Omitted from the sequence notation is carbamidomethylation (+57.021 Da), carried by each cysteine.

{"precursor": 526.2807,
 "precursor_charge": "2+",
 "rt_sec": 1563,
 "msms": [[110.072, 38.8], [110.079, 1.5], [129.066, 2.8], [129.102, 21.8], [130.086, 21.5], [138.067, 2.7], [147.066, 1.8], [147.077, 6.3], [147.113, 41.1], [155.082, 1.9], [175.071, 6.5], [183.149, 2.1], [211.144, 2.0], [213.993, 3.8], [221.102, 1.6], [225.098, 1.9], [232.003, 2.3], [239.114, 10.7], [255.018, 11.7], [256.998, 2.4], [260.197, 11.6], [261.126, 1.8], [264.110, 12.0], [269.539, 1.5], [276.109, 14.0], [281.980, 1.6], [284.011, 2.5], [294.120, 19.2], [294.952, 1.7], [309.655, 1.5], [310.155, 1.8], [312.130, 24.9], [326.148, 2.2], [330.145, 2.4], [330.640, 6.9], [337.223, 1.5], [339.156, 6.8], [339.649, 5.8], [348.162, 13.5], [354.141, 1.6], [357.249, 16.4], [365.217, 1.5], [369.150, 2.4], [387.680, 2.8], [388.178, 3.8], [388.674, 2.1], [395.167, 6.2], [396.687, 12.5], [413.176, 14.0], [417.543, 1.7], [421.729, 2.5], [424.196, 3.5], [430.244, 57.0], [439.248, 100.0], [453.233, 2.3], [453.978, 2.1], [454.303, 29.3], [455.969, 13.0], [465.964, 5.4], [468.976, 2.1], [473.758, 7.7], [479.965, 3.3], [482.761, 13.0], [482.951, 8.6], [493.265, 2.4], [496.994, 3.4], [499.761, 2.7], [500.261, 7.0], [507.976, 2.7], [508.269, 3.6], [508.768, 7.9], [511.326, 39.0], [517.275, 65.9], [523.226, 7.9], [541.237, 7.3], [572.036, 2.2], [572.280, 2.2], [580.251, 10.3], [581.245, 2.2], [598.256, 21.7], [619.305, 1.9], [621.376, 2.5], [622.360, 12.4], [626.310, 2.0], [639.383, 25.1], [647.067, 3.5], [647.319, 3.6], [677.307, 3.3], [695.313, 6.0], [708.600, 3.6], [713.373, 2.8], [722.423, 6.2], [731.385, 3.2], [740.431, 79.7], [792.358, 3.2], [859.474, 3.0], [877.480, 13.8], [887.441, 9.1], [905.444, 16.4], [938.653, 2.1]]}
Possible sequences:
- SSHTQGPPLK: near certain
Mods: none | Precursor error: +1.0 ppm | Backbone bonds with an ion: 9 of 9 | Protein's organism: Homo sapiens | Observed mass: 1050.547 Da | Residues whose order the peaks leave open: none
Annotated peaks: {"y1": 147.113, "y2": 260.197, "y3": 357.249, "y4": 454.303, "y5": 511.326, "y6": 639.383, "y7": 740.431, "y8": 877.480, "y8++": 439.248, "y9++": 482.761, "b2": 175.071, "b3": 312.130, "b4": 413.176, "b5": 541.237, "b6": 598.256, "b7": 695.313, "b7++": 348.162, "b8": 792.358, "b8++": 396.687, "b9": 905.444, "b9++": 453.233, "y1-H2O": 129.102, "y1-NH3": 130.086, "y6-NH3": 622.360, "y7-H2O": 722.423, "y8-H2O": 859.474, "y8-H2O++": 430.244, "y9-H2O++": 473.758, "b3-H2O": 294.120, "b4-H2O": 395.167, "b5-H2O": 523.226, "b6-H2O": 580.251, "b7-H2O": 677.307, "b7-H2O++": 339.156, "b7-NH3++": 339.649, "b8-H2O++": 387.680, "b8-NH3++": 388.178, "b9-H2O": 887.441, "a2": 147.077, "precursor-H2O++": 517.275, "internal-GP": 155.082, "internal-PL-CO": 183.149, "internal-PL": 211.144, "internal-HT-H2O": 221.102, "internal-SH": 225.098, "internal-HT": 239.114, "internal-SHT": 326.148, "internal-GPPL": 365.217, "internal-HTQG": 424.196, "imm H": 110.072}

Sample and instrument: Sample source (organism): Homo sapiens. Fragmentation type: HCD.